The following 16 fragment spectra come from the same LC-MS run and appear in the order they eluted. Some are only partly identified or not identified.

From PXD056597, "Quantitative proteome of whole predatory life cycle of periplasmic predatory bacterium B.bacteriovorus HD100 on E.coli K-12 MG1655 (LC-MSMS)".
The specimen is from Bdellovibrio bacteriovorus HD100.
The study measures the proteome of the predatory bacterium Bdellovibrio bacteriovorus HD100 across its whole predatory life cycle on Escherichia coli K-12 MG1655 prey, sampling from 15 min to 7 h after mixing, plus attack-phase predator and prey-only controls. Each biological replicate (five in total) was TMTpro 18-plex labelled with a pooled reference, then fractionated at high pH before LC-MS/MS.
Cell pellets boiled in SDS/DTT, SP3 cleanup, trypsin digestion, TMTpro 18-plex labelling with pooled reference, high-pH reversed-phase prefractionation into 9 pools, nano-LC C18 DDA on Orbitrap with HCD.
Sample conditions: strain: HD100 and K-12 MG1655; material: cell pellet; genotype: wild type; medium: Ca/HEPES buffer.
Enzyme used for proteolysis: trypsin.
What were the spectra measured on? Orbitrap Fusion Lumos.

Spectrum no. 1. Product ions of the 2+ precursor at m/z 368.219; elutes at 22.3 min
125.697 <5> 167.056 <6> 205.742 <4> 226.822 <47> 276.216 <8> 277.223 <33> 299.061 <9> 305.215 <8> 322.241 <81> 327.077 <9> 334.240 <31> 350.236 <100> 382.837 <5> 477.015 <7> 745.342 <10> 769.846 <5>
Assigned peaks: no assignments
Proposed peptide: unidentified
Observed mass: 734.423 Da

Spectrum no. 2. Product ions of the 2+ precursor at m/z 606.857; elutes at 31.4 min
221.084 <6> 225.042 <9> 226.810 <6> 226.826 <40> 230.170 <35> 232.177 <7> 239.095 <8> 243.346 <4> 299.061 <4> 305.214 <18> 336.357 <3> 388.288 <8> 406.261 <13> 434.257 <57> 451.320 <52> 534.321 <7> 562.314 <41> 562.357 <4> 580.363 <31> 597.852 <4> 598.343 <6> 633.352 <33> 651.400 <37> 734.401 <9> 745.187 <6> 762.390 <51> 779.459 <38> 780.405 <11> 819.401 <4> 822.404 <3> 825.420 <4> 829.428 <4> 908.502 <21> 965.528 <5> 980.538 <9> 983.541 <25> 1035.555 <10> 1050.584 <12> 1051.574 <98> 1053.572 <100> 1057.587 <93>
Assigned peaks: no assignments
Proposed peptide: unassigned
Observed mass: 1211.699 Da

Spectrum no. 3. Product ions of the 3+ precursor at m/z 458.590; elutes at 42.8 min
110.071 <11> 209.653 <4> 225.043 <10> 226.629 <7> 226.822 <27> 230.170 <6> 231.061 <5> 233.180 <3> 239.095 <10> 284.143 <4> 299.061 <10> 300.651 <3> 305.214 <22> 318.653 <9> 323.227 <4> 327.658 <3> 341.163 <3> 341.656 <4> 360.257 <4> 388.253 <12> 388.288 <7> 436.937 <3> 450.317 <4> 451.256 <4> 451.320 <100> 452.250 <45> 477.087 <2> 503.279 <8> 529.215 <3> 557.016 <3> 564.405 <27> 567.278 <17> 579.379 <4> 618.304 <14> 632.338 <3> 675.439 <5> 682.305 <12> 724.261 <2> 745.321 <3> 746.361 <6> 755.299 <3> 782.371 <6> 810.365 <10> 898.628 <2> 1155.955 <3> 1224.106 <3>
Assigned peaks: no assignments
Proposed peptide: not identified
Observed mass: 1372.748 Da

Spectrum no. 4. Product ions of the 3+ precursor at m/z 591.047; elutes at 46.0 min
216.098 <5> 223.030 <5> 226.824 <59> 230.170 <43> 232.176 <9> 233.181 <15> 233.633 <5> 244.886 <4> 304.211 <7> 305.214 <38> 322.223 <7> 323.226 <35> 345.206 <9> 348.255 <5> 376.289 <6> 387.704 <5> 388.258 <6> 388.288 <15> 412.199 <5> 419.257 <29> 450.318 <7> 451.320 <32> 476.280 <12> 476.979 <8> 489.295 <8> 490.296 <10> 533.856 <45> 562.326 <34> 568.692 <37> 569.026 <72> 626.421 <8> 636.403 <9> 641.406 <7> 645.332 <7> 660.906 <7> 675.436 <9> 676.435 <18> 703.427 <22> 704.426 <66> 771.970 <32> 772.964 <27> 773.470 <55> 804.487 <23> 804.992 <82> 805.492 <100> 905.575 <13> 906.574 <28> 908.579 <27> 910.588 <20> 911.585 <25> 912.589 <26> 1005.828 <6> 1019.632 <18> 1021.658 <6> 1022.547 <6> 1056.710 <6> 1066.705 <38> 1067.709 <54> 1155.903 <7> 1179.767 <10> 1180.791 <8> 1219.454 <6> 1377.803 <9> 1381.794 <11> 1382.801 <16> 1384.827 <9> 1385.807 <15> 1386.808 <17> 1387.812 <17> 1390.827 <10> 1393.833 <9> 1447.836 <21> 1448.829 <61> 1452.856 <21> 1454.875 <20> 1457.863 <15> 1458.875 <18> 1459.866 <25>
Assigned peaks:
ion	m/z
y(1) +K[TMTpro]	451.320
y(4) +PSK[TMTpro]	1067.709
y(5) +I	1180.791
y(6)²⁺ +A	626.421
b(1) +[TMTpro]-N	419.257
b(4) +TAI	704.426
b(7)²⁺ +PSK[TMTpro]	660.906
a(4)	676.435
whole tag	305.214
Proposed peptide: [TMTpro]-NTAIPSK[TMTpro]K[TMTpro]
Posterior probability: 0.65
Observed mass: 1770.119 Da

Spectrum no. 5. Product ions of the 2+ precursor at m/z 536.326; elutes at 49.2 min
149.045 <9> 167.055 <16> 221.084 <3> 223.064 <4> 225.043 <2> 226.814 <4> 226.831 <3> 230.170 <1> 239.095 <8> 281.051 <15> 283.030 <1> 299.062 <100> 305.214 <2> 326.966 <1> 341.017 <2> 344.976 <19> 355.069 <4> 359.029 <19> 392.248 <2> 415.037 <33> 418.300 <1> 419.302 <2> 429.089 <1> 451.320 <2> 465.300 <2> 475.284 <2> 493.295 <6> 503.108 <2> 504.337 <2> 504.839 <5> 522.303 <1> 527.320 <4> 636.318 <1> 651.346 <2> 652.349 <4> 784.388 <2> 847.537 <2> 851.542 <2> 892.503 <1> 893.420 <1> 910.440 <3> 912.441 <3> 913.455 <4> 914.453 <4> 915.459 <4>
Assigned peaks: no assignments
Proposed peptide: no confident match
Observed mass: 1070.637 Da

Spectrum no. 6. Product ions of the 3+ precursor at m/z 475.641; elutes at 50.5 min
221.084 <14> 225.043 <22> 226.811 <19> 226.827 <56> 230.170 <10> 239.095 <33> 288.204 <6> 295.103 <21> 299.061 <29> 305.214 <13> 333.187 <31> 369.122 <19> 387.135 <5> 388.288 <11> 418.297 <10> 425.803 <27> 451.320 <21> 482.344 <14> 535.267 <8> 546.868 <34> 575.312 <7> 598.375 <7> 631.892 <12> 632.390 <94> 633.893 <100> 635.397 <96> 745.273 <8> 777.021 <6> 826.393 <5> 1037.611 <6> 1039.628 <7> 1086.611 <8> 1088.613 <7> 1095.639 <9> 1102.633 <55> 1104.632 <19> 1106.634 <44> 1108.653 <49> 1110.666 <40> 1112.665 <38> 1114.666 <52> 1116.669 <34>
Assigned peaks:
ion	m/z
y(3) +TGR	333.187
y(5) +LE	575.312
b(1) +[TMTpro]-L	418.297
b(2)²⁺ +K[TMTpro]	425.803
b(3)²⁺ +L	482.344
b(4)²⁺ +E	546.868
whole tag	305.214
Proposed peptide: [TMTpro]-LK[TMTpro]LETGR
Posterior probability: 0.40
Observed mass: 1423.901 Da

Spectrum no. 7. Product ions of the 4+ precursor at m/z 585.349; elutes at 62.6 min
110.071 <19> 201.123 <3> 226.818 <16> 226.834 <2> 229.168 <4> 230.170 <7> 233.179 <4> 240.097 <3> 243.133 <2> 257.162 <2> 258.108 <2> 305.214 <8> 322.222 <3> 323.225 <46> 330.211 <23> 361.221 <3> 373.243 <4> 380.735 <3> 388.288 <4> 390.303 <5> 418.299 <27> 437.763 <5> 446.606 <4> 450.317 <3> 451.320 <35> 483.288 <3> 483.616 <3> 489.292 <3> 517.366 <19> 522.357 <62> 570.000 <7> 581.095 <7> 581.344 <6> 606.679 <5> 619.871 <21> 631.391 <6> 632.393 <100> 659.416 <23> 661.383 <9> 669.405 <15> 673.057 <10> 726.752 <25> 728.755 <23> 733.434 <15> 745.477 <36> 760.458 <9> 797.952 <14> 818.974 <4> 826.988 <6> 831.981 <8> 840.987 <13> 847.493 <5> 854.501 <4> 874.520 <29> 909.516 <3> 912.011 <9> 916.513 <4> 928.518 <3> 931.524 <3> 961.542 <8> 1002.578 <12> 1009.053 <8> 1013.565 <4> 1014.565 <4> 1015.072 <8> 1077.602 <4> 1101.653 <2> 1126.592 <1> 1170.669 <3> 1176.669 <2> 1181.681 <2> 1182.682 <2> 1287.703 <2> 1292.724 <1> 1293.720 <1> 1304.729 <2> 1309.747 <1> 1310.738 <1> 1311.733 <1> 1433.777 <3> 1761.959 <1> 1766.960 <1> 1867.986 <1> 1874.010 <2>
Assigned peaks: no assignments
Proposed peptide: no peptide assigned
Observed mass: 2337.367 Da

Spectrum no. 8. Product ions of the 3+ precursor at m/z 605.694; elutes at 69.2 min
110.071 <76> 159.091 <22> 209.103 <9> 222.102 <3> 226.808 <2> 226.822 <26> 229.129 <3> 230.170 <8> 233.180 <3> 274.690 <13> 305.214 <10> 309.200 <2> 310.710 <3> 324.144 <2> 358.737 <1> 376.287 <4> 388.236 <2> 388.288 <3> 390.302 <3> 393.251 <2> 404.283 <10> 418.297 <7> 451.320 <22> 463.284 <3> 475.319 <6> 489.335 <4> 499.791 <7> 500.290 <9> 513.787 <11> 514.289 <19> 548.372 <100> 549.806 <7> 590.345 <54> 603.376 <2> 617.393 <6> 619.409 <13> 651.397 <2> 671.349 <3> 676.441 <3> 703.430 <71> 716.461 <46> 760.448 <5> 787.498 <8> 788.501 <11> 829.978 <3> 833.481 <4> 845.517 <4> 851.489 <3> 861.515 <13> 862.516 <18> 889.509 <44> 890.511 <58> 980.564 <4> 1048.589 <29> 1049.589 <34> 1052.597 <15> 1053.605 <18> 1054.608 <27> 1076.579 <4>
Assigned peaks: no assignments
Proposed peptide: none found
Observed mass: 1814.060 Da

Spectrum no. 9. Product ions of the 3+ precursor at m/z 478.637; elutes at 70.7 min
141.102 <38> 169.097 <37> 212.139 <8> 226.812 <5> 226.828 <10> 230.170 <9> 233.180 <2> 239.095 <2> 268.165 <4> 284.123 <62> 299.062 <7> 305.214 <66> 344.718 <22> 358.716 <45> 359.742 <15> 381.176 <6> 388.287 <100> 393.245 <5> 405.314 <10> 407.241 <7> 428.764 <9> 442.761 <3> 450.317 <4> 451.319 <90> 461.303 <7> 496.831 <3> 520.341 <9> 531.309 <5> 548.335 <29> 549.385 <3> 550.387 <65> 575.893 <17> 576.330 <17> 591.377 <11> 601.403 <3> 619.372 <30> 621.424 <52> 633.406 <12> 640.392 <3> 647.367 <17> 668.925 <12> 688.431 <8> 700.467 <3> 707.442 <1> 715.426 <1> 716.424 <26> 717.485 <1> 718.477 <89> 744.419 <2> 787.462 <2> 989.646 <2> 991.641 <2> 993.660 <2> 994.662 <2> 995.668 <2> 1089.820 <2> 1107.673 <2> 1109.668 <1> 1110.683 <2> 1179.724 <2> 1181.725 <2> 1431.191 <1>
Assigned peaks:
ion	m/z
y(1) +K[TMTpro]	451.319
y(2) +V	550.387
y(4) +AP	718.477
y(4)²⁺	359.742
b(5)	716.424
b(6) +A	787.462
y(4)-H2O	700.467
a(5)	688.431
internal APV	268.165
whole tag	305.214
Proposed peptide: [TMTpro]-APAATAPVK[TMTpro]
Posterior probability: 0.45
Observed mass: 1432.889 Da

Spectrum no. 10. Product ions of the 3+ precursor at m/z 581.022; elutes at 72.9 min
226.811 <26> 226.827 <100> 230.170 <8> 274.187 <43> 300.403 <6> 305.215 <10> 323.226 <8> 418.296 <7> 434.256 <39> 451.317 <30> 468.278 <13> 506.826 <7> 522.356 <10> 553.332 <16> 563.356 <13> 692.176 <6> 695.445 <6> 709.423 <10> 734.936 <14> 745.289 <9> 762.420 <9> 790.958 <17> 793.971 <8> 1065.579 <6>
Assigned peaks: no assignments
Proposed peptide: no confident match
Observed mass: 1740.044 Da

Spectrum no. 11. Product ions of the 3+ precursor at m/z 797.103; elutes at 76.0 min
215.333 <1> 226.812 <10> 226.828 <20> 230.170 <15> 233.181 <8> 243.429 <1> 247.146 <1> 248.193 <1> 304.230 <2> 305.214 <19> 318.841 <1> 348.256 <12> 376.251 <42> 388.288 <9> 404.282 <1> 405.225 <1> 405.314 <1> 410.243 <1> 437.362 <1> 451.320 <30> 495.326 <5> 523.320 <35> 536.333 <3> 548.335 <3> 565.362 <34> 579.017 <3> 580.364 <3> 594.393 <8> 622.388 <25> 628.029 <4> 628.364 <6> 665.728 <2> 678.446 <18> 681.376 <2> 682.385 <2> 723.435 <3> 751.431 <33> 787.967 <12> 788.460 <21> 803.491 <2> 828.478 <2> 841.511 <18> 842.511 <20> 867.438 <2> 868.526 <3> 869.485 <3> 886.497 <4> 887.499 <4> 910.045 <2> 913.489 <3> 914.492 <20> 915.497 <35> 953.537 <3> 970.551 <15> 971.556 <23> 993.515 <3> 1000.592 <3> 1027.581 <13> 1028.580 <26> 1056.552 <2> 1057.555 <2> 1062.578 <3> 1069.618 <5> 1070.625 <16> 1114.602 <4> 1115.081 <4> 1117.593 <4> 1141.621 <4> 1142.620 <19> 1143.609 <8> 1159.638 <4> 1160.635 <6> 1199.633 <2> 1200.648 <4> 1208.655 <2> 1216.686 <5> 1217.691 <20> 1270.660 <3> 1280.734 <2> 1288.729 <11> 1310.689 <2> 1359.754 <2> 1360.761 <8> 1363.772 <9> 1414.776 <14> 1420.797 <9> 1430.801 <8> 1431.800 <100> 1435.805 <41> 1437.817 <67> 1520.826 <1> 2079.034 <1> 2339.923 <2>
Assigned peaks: no assignments
Proposed peptide: no peptide assigned
Observed mass: 2388.287 Da
A peptide near this m/z would explain some peaks: [TMTpro]-AFVEYLNK[TMTpro]/2 at m/z 796.47, with y(1) 451.320, b(2) 523.320, y(2) 565.362, b(3) 622.388, y(3) 678.446, b(4) 751.431, y(4) 841.511, b(5) 914.492, y(5) 970.551, b(6) 1027.581, y(6) 1069.618, b(7) 1141.621, y(7) 1216.686

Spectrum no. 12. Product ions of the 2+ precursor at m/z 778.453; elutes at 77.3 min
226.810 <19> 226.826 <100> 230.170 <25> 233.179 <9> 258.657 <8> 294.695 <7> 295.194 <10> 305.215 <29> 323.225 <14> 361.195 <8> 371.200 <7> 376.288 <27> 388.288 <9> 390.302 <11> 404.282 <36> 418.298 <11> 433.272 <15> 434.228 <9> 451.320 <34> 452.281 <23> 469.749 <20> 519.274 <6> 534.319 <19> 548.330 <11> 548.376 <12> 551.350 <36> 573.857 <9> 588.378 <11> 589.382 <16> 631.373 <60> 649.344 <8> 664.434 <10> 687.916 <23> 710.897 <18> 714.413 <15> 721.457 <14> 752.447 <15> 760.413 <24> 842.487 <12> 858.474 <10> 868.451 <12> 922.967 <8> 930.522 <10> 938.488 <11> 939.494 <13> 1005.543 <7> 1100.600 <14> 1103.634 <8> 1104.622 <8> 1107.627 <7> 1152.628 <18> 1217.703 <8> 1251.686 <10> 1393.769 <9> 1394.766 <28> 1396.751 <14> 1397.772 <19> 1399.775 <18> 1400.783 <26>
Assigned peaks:
ion	m/z
y(4)	842.487
y(6) +FY	1152.628
b(1) +[TMTpro]-V	404.282
b(2) +F	551.350
b(3) +Y	714.413
b(4)²⁺ +K[TMTpro]	573.857
b(5)²⁺ +D	631.373
b(6)²⁺ +I	687.916
a(1)	376.288
whole tag	305.215
Proposed peptide: [TMTpro]-VFYK[TMTpro]DIY
Posterior probability: 0.85
Modifications: a TMTpro tag on the N-terminus and a TMTpro tag on K4
Theoretical neutral mass: 1554.8943 Da
Source protein: DUF2914 domain-containing protein (Bd0660, Q6MQ27)
Observed mass: 1554.891 Da

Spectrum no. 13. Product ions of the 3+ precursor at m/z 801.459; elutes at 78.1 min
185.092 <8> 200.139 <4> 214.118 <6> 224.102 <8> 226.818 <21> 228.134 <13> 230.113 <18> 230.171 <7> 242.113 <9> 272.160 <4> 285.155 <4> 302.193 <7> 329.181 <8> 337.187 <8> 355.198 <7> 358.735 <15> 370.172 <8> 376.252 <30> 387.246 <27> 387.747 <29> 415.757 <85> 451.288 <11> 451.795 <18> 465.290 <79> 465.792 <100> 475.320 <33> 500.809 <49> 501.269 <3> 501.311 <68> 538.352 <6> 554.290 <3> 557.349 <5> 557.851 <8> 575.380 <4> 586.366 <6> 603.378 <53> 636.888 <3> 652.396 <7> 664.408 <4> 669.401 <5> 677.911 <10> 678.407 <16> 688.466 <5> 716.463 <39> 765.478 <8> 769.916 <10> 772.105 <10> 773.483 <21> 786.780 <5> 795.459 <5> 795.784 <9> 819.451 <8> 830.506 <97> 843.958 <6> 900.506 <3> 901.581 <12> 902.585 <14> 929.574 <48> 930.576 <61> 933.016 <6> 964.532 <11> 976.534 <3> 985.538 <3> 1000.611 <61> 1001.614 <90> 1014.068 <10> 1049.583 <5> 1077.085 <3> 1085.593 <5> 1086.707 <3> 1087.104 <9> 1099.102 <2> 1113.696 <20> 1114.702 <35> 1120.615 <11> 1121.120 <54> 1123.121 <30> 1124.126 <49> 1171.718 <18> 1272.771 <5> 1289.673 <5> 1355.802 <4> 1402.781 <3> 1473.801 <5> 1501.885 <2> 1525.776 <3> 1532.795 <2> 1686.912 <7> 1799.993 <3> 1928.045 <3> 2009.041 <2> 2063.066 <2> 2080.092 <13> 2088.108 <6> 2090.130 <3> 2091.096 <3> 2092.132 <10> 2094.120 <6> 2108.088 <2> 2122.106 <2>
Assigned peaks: no assignments
Proposed peptide: no reliable match
Observed mass: 2401.355 Da

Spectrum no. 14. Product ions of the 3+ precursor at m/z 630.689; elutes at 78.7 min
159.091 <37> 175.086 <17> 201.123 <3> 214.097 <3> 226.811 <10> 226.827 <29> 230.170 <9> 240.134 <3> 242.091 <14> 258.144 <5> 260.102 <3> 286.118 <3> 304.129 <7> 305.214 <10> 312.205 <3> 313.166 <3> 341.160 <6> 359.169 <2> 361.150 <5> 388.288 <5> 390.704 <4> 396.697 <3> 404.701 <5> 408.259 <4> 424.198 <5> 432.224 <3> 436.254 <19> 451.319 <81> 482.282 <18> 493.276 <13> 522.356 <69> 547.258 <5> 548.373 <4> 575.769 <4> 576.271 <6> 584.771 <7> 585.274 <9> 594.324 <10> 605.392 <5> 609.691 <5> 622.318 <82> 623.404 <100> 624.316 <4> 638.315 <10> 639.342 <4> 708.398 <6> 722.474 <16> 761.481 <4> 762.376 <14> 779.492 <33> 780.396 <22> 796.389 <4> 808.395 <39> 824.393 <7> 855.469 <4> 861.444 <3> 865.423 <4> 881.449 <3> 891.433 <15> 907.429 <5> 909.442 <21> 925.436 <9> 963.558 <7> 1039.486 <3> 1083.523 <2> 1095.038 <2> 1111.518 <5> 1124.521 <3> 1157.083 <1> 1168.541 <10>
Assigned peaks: no assignments
Proposed peptide: no reliable match
Observed mass: 1889.045 Da

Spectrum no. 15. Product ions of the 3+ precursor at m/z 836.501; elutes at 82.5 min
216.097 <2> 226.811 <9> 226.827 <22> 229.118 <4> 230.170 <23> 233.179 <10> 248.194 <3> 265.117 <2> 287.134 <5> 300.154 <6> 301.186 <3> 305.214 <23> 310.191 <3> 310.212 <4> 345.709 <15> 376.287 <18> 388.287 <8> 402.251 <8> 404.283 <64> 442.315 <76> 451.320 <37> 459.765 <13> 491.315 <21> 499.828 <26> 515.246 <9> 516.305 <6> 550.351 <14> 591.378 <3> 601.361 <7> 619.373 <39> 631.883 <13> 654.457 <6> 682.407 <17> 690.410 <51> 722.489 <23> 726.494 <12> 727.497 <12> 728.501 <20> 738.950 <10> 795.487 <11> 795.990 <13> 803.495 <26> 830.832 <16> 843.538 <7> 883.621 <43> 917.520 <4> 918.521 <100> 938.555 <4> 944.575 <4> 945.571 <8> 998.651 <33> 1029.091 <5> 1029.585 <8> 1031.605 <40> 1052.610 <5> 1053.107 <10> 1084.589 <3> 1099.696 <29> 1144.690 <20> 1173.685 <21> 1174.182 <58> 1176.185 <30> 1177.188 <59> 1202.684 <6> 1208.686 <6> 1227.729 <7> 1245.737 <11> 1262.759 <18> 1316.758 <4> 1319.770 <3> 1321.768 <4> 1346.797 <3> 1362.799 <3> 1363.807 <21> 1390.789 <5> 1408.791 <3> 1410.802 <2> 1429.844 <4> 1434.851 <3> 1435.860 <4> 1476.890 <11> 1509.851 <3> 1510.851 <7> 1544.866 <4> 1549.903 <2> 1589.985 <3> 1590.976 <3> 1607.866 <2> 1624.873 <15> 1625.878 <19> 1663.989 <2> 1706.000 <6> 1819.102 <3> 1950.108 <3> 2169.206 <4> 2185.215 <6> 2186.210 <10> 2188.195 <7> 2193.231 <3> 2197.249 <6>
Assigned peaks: no assignments
Proposed peptide: no peptide assigned
Observed mass: 2506.481 Da

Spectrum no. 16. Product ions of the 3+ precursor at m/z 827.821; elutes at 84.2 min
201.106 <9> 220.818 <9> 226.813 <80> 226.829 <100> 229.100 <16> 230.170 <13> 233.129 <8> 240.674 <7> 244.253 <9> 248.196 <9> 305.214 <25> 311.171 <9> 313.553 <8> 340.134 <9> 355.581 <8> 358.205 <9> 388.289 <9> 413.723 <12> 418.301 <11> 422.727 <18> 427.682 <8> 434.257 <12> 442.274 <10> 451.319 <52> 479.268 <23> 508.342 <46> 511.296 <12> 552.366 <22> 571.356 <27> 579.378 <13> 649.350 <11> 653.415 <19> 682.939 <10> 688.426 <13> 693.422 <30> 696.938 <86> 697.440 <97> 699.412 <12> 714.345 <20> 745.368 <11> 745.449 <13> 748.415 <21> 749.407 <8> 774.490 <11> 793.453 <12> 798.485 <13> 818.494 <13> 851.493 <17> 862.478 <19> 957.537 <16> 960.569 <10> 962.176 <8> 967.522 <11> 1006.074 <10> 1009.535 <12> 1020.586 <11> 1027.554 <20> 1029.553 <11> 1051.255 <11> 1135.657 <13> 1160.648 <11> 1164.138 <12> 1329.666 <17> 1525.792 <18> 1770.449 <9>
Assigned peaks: no assignments
Proposed peptide: unassigned
Observed mass: 2480.441 Da